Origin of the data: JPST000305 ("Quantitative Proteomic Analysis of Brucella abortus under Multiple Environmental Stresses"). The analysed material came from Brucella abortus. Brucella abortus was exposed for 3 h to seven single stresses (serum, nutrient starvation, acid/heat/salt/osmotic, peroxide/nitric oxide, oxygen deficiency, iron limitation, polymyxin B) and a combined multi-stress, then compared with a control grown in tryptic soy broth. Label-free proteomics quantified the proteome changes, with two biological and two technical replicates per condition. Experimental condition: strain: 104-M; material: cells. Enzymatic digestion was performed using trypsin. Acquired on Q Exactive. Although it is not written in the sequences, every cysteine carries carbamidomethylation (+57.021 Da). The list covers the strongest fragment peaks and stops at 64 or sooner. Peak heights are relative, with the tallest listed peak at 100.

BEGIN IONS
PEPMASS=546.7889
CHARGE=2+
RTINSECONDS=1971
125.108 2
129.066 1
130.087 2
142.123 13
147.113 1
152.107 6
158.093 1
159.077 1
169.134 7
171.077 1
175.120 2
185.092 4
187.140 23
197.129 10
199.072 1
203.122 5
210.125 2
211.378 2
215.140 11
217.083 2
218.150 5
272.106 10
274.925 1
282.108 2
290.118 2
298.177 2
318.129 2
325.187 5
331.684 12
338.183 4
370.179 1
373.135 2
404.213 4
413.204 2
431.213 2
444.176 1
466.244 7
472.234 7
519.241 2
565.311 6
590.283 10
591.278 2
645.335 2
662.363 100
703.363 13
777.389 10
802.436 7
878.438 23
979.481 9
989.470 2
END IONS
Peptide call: LTTDPVQYR
Certainty: 0.99
Molecular formula: C48H77N13O16
Precursor mass error: +1.9 ppm
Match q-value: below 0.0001
Residues whose order the peaks leave open: none
Ions assigned: 158.093 = y1-NH3; 175.120 = y1; 197.129 = b2-H2O; 199.072 = internal-TD-H2O; 215.140 = b2; 217.083 = internal-TD; 298.177 = b3-H2O; 318.129 = internal-TTD; 325.187 = internal-PVQ; 331.684 = y5(2+); 338.183 = y2; 413.204 = b4-H2O; 431.213 = b4; 466.244 = y3; 565.311 = y4; 645.335 = y5-NH3; 662.363 = y5; 777.389 = y6; 878.438 = y7; 979.481 = y8
Likely also present: GTMVLADADAK/2 at m/z 546.28, with 147.113 = y1; 159.077 = b2; 218.150 = y2; 290.118 = b3; 404.213 = y4; 519.241 = y5; 590.283 = y6; 703.363 = y7; 802.436 = y8